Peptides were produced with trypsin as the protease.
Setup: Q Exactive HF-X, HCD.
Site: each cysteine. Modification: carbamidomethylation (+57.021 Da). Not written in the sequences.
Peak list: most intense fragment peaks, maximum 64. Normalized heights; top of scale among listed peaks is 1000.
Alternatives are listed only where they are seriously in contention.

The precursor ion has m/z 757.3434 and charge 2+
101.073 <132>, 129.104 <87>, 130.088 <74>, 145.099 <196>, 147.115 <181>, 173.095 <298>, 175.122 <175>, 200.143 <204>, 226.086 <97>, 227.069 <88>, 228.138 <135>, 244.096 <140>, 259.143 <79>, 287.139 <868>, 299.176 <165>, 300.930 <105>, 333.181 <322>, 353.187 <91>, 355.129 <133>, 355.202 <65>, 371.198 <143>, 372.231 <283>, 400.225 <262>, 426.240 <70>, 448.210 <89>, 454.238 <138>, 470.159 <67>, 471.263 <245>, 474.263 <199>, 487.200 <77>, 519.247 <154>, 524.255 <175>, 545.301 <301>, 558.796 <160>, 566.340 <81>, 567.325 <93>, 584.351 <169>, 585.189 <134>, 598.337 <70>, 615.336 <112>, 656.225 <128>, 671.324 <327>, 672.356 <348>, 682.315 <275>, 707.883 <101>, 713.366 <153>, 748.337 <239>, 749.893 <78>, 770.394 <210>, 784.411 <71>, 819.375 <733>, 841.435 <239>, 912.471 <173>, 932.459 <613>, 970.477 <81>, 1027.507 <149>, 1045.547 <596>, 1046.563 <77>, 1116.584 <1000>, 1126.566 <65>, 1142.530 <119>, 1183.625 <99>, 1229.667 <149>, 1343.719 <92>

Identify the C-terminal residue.
That is arginine (R).

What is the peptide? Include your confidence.
  QDQDDAAVFAYDR [high]

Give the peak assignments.
671.324 is y5, 748.337 is prec-H2O++, 841.435 is y7, 770.394 is y6, 175.122 is y1, 524.255 is y4, 912.471 is y8, 1027.507 is y9, 244.096 is b2, 585.189 is b5-NH3, 355.129 is b3-NH3, 101.073 is a1, 656.225 is b6-NH3, 1142.530 is y10, 226.086 is b2-H2O, 227.069 is b2-NH3, 470.159 is b4-NH3

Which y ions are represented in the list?
y1, y4, y5, y6, y7, y8, y9 and y10.

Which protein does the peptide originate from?
Alpha,alpha-phosphotrehalase (treC, A0A1D2LT62, Brochothrix thermosphacta), residues 481 to 493.

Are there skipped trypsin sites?
Count: 0.

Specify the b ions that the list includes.
b2.